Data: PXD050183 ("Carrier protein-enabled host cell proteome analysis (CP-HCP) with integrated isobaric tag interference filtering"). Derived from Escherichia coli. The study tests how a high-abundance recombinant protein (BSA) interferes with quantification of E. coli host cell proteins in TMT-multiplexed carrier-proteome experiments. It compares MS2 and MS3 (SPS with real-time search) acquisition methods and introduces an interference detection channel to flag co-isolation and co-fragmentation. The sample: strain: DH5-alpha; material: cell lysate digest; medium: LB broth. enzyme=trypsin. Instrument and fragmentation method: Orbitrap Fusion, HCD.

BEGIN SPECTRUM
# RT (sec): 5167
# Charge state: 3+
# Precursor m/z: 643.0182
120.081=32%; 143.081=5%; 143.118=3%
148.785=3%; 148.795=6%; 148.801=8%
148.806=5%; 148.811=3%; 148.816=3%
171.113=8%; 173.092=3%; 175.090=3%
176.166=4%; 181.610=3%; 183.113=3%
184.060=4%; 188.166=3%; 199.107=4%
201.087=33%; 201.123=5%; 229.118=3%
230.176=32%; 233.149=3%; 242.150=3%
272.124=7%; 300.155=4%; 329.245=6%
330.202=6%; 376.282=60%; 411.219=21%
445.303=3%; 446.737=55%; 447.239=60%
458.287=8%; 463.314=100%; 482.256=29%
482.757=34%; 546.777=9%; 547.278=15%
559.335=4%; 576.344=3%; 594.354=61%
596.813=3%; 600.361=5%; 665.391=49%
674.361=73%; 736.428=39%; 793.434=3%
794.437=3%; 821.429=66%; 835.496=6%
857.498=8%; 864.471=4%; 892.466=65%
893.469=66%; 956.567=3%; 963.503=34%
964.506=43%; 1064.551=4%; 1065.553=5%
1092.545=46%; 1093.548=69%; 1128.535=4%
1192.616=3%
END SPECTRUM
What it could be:
- [TMT6plex]-VETDFAAEVAAMSK[TMT6plex] | 0.99
Mods: a TMT 6/10/11-plex tag on the N-terminus and a TMT 6/10/11-plex tag on K14; Chemical formula: C79[13C]8H141N17[15N]2O27S; Cleavages seen: 13 of 13; Protein match: Elongation factor Ts (tsf, P0A6P3); Taxon: Escherichia coli; Residues whose order the peaks leave open: none
Peak assignments: 376.282 y1 | 463.314 y2 | 594.354 y3 | 665.391 y4 | 736.428 y5 | 835.496 y6 | 329.245 b1 | 458.287 b2 | 559.335 b3 | 674.361 b4 | 821.429 b5 | 892.466 b6 | 963.503 b7 | 1092.545 b8 | 445.303 y2-H2O | 576.344 y3-H2O | 793.434 a5 | 864.471 a6 | 1064.551 a8 | 143.081 AA internal | 143.118 VA-CO internal | 171.113 VA internal | 173.092 AE-CO internal | 201.087 AE internal | 201.123 EV-CO internal | 229.118 EV internal | 242.150 VAA internal | 272.124 AAE internal | 300.155 AEV internal | 120.081 immonium F | 893.469 b6 iso1